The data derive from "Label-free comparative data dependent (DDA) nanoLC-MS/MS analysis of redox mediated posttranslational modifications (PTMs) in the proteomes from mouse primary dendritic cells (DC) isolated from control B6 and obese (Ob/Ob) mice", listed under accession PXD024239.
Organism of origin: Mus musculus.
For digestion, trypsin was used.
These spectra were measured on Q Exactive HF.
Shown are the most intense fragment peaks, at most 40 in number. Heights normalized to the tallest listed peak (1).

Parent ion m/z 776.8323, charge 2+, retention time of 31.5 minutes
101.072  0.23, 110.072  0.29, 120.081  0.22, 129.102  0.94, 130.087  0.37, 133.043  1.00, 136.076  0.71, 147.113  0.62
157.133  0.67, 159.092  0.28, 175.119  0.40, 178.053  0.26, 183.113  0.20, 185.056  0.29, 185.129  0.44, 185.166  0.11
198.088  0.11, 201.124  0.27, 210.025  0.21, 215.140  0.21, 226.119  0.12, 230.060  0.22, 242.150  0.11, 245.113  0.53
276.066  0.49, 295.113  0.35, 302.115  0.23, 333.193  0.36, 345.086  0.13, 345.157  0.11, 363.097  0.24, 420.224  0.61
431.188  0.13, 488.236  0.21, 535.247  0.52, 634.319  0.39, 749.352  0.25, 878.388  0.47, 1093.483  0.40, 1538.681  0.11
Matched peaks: y1 +K 147.113; y2 +W 333.193; y3 +S 420.224; y4 +D 535.247; y5 +V 634.319; y6 +D 749.352; y7 +E 878.388; y9 +SQ 1093.483; b2 +LA 185.129; b3 +C[+57.0215] 345.157; y1-H2O 129.102; y1-NH3 130.087; y7-NH3²⁺ 431.188; a2 157.133; int(C[+57.0215]D) 276.066; int(C[+57.0215]DS-H2O) 345.086; int(C[+57.0215]DS) 363.097; Q immonium 101.072; C(cam) immonium 133.043; W immonium 159.092
Interpretation: LAC[+57.0215]DSQEDVDSWK
Estimated probability: 99%
Mods: carbamidomethylation on C3
Formula: C64H97N17O26S
Calculated monoisotopic mass: 1551.6511 Da
Precursor error: -0.7 ppm
Share of listed intensity explained: 63%
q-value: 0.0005
Cleavage: one end was not made by the enzyme